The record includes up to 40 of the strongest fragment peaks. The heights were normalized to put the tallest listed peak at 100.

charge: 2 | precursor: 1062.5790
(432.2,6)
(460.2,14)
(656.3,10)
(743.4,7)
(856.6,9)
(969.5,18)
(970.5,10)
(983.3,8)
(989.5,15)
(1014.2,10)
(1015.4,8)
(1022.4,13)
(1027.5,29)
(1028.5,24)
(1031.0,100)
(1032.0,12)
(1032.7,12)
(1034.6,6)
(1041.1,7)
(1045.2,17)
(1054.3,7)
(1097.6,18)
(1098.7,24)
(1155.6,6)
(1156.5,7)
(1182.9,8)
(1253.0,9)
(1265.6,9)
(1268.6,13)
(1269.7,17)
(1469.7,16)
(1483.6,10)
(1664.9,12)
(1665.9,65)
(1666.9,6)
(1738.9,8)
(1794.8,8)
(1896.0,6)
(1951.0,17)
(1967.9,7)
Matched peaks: 432.2 -> a2, 460.2 -> b2, 656.3 -> b4, 743.4 -> b5, 856.6 -> b6, 969.5 -> b7, 970.5 -> b7 isotope, 1027.5 -> y9, 1054.3 -> prec-NH3++, 1097.6 -> b8, 1155.6 -> y10, 1268.6 -> y11, 1664.9 -> y15
What it could be:
#1 (+229.16)-TEPVSILQPQTTVNPDR: 90%
Mods: a TMT 6/10/11-plex tag on the N-terminus; Elemental formula: C89[13C]4H155N24[15N]O31; Calculated mass: 2123.1425 Da; Precursor neutral mass: 2123.143 Da; Residues the ladder does not order: T1-E2, P3-V4, P9-R17

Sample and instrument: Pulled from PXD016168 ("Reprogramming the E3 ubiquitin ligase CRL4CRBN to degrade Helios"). The sample was sourced from Homo sapiens. Sample conditions: run type: fraction series; strain: Jurkat; material: cells; health: T-cell acute lymphoblastic leukemia cell line; time: 4 hours; tmt channels: vehicle (DMSO) x3, ALV1 1 µM, ALV2 1 µM; fraction: 6. The proteins had been digested by trypsin. MS instrument: Orbitrap Fusion Lumos | fragmentation: CID. Fragment masses are of low resolution, good to about 0.5 m/z.